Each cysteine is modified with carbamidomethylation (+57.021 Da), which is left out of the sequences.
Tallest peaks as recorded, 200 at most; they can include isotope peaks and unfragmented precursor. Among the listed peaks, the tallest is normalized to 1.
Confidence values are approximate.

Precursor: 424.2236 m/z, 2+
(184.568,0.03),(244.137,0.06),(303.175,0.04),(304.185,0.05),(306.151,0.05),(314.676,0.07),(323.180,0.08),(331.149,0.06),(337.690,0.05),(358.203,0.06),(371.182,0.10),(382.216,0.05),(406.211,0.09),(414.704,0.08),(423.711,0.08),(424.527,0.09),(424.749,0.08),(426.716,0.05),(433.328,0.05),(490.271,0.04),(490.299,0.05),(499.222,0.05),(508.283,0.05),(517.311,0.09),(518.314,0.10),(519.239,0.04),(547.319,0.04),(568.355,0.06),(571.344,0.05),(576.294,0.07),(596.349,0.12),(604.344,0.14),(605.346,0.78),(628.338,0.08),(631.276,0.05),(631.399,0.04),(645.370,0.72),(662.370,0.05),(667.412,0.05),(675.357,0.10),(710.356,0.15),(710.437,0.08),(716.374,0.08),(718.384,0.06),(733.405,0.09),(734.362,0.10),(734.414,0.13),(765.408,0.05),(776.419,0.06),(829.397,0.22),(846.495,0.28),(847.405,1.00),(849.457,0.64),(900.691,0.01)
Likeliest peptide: AMQK(hib)AGR (90%)
Molecular formula: C34H62N12O11S
Theoretical neutral mass: 846.4382 Da
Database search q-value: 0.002
Taxon: Mus musculus
Stretches of unproven order: A5-R7
Annotated peaks: 303.175 y3 +AGR, 517.311 y4 +K(hib), 645.370 y5 +Q, 776.419 y6 +M, 331.149 b3 +AMQ, 628.338 y5-17, 314.676 y5-17^2

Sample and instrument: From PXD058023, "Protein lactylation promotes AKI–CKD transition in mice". Taxonomy: Mus musculus. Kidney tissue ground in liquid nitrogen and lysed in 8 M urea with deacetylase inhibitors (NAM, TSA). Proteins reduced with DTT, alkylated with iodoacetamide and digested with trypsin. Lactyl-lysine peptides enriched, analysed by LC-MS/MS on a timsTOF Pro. The digestion used trypsin. Data were collected on timsTOF Pro. Processing: isotope clusters collapsed and converted to charge 1; other peaks left as measured.